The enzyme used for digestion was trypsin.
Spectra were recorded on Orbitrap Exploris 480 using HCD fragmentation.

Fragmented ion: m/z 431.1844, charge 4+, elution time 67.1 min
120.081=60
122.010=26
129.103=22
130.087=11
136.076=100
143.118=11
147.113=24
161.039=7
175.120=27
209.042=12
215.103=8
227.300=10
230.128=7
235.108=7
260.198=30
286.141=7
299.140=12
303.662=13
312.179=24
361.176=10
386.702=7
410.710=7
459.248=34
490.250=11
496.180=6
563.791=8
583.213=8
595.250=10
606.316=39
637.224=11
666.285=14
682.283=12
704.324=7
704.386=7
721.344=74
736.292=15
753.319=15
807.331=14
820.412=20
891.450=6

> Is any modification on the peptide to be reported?
Yes. On the peptide: methylthio (MMTS) blocking on C1.

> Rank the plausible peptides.
C[Methylthio]SGDHADVAVDFFHR - 99%

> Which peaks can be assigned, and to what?
120.081 imm. F; 122.010 a1; 175.120 y1; 209.042 a2; 215.103 DV internal; 230.128 y3++; 286.141 ADV internal; 303.662 y4++; 312.179 y2; 361.176 y5++; 410.710 y6++; 459.248 y3; 606.316 y4; 704.324 y5-NH3; 721.344 y5; 820.412 y6; 891.450 y7

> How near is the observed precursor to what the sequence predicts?
The theoretical m/z is 431.1844, which gives an error of -0.1 ppm.